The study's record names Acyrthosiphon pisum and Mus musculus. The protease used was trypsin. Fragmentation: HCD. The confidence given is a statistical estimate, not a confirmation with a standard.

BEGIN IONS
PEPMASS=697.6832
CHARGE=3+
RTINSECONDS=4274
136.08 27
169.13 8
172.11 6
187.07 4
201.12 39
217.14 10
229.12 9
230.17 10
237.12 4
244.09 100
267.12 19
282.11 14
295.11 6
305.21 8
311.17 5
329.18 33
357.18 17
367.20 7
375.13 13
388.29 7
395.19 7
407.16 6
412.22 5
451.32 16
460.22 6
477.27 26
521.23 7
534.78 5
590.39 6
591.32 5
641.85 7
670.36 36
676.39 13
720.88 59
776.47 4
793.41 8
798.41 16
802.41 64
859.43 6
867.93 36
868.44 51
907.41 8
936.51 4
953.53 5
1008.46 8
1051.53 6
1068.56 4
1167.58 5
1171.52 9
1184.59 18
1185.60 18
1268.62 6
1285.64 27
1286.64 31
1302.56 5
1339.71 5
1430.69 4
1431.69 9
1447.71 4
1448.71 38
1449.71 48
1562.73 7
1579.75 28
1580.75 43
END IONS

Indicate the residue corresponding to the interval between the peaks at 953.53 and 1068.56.
Observed 115.03, residue mass 115.03, matched to aspartate (D).

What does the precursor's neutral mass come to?
The m/z less the proton mass (1.00728), all multiplied by 3, is 2090.028 Da.

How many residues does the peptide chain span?
It contains 15 residues.

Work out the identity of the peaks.
451.32  y1 +K(tmtpro)
953.53  y4 +C(cam)WR
477.27  y4++
1068.56  y5 +D
534.78  y5++
591.32  y6++ +L
641.85  y7++ +T
1339.71  y8 +G
670.36  y8++
720.88  y9++ +T
802.41  y10++ +Y
867.93  y11++ +M
244.09  b3 +GAD
357.18  b4 +I
590.39  y2-NH3
776.47  y3-NH3
936.51  y4-NH3
1051.53  y5-NH3
793.41  y10-H2O++
329.18  a4
187.07  internal-AD
201.12  internal-DI-CO
229.12  internal-DI
267.12  internal-MY-CO
295.11  internal-MY
136.08  imm Y
305.21  cleaved tag
868.44  y11++ isotope

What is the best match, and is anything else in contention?
GADIMYTGTLDC(cam)WRK(tmtpro) [very strong, 99%]

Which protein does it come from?
ADP/ATP translocase 1 (Slc25a4, P48962, Mus musculus), residues 246 to 260.

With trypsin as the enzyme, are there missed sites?
Missed sites: 1, after R14.